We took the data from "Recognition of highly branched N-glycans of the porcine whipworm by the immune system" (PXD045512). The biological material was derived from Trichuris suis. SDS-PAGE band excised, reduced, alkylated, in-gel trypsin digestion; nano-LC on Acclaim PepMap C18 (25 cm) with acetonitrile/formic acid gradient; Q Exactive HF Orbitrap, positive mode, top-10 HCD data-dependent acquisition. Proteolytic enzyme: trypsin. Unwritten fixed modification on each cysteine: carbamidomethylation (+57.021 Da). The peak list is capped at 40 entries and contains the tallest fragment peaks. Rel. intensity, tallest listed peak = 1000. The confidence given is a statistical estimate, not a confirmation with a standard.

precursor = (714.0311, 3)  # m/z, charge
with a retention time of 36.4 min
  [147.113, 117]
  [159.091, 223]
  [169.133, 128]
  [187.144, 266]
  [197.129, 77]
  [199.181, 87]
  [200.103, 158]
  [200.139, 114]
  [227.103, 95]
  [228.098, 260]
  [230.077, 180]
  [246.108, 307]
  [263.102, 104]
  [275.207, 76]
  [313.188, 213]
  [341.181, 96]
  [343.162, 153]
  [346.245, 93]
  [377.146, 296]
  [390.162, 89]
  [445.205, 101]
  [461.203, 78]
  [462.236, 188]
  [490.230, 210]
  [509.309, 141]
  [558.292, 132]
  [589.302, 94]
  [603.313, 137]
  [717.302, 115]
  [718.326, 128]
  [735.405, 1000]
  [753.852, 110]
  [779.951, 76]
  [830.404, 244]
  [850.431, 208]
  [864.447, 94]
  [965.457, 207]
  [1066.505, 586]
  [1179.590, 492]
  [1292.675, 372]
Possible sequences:
* SGTIFDNILLTDDPEYAKK (99%)
Modified residues: none
Chemical formula: C96H150N22O33
Theoretical neutral mass: 2139.0736 Da
Error: -1.0 ppm
Cleavages seen: 11 of 18
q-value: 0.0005
Species: Trichuris suis
Observed mass: 2139.071 Da
Order not fixed by the main ion series: S1-T3, I4-I8, P14-E15
Peak assignments:
  [147.113, 117] y1
  [159.091, 223] ?
  [169.133, 128] ?
  [187.144, 266] ?
  [197.129, 77] ?
  [199.181, 87] ?
  [200.103, 158] ?
  [200.139, 114] internal AK
  [227.103, 95] internal PE
  [228.098, 260] b3-H2O
  [230.077, 180] internal DN
  [246.108, 307] b3
  [263.102, 104] internal FD
  [275.207, 76] y2
  [313.188, 213] ?
  [341.181, 96] b4-H2O
  [343.162, 153] internal DNI
  [346.245, 93] y3
  [377.146, 296] internal FDN
  [390.162, 89] ?
  [445.205, 101] ?
  [461.203, 78] internal PEYA
  [462.236, 188] ?
  [490.230, 210] internal IFDN
  [509.309, 141] y4
  [558.292, 132] ?
  [589.302, 94] internal PEYAK
  [603.313, 137] ?
  [717.302, 115] ?
  [718.326, 128] ?
  [735.405, 1000] y6
  [753.852, 110] ?
  [779.951, 76] ?
  [830.404, 244] b8-H2O
  [850.431, 208] y7
  [864.447, 94] ?
  [965.457, 207] y8
  [1066.505, 586] y9
  [1179.590, 492] y10
  [1292.675, 372] y11